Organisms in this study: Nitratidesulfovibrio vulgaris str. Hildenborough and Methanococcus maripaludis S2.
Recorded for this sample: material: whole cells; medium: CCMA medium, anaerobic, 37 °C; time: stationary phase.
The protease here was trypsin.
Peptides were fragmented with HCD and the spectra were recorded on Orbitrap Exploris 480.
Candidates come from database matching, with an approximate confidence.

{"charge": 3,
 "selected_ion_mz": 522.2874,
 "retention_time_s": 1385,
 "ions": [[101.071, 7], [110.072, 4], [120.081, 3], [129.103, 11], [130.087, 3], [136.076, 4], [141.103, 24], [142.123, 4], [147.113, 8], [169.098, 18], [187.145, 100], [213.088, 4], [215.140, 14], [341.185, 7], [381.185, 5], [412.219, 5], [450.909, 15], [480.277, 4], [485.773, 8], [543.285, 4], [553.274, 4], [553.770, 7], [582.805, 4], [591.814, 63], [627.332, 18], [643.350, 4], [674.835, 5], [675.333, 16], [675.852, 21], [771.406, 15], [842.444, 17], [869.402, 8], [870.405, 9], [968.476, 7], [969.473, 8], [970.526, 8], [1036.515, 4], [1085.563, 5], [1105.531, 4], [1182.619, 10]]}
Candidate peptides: {"TIPAPDKAGAYSFVK": "confident"}
Precursor mass error: +6.8 ppm | Protein match: Periplasmic [NiFe] hydrogenase large subunit (hysA, Q72AS3) | Residues: 303-317 | Species: Nitratidesulfovibrio vulgaris | Neutral mass: 1563.840 Da | Order not shown by the fragments: T1-I2, P5-D6, G9-A10, S12-V14
Fragment matches: 147.113 = y1 | 643.350 = y5 | 771.406 = y7 | 842.444 = y8 | 485.773 = y9^2 | 1182.619 = y11 | 591.814 = y11^2 | 627.332 = y12^2 | 675.852 = y13^2 | 450.909 = y13^3 | 215.140 = b2 | 1085.563 = b11 | 543.285 = b11^2 | 129.103 = y1-18 | 130.087 = y1-17 | 582.805 = y11-18^2 | 187.145 = a2 | 141.103 = int. PA-28 | 169.098 = int. PA | 213.088 = int. PD | 341.185 = int. PDK | 412.219 = int. APDK | 120.081 = imm F | 136.076 = imm Y